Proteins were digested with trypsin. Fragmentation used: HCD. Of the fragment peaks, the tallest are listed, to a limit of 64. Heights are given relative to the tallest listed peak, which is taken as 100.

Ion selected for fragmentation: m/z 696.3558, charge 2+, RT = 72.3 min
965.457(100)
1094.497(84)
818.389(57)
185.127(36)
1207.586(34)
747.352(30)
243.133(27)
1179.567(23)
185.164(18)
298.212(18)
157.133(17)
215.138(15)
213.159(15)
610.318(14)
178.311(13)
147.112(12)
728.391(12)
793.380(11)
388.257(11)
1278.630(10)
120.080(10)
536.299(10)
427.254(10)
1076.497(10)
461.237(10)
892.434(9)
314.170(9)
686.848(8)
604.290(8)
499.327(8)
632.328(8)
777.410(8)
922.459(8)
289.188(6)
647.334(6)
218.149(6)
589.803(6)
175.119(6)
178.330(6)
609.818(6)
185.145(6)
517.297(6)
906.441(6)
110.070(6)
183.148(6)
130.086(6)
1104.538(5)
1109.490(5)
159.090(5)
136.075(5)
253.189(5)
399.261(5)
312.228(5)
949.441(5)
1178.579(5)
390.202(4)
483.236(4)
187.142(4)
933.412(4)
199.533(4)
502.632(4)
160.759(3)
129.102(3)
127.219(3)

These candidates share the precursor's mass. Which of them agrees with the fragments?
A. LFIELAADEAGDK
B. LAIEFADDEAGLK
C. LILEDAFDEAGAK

Option: B; peptide: LAIEFADDEAGLK.

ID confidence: 0.99
Assigned peaks: immonium F 120.080, y1-H2O 129.102, y1-NH3 130.086, y1 147.112, a2 157.133, b2 185.127, IE-CO internal 215.138, IE internal 243.133, b3 298.212, AIE internal 314.170, y4 388.257, IEF internal 390.202, a4 399.261, b4 427.254, AIEF internal 461.237, y9 2+ 483.236, y5 517.297, y11 2+ 604.290, y6 632.328, y7 747.352, y8 818.389, y9 965.457, y10-H2O 1076.497, y10 1094.497, y11 1207.586, y12 1278.630